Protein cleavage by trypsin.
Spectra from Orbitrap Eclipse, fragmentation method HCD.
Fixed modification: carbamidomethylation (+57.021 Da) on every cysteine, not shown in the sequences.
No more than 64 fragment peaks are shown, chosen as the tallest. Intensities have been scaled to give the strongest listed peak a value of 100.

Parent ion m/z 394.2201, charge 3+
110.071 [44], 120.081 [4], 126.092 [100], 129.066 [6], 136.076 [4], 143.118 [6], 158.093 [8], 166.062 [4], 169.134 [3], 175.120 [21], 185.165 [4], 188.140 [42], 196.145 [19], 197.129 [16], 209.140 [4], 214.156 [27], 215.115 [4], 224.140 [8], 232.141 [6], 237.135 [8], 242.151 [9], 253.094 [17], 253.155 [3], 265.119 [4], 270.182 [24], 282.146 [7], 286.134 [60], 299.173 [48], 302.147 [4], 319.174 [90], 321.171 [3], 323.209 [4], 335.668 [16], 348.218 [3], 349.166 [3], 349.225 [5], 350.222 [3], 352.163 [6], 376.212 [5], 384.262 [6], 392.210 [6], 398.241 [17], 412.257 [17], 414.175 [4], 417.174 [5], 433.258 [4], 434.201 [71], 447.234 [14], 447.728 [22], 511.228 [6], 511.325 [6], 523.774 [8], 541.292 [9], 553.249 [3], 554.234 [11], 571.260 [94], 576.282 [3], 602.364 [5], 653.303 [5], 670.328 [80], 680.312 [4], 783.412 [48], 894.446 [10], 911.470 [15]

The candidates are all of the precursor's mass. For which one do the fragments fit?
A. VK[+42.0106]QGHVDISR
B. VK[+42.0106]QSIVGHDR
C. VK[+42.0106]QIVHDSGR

C

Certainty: 99%
Explained peaks: immonium H (110.071), immonium K(ac)-NH3 (126.092), immonium K(ac) (143.118), y1-NH3 (158.093), y1 (175.120), internal VH-CO (209.140), internal QI-CO (214.156), y2-NH3 (215.115), y2 (232.141), internal VH (237.135), internal QI (242.151), internal HD (253.094), b2-NH3 (253.155), b2 (270.182), y5^2+ (286.134), internal K[+42.0106]Q (299.173), y3-NH3 (302.147), y3 (319.174), y6^2+ (335.668), internal IVH (350.222), internal VHD (352.163), y7^2+ (392.210), b3 (398.241), internal K[+42.0106]QI (412.257), y4-NH3 (417.174), y4 (434.201), y8-H2O^2+ (447.234), y8-NH3^2+ (447.728), b4 (511.325), y9^2+ (541.292), y5-H2O (553.249), y5-NH3 (554.234), y5 (571.260), y6-NH3 (653.303), y6 (670.328), y7 (783.412), y8-NH3 (894.446), y8 (911.470)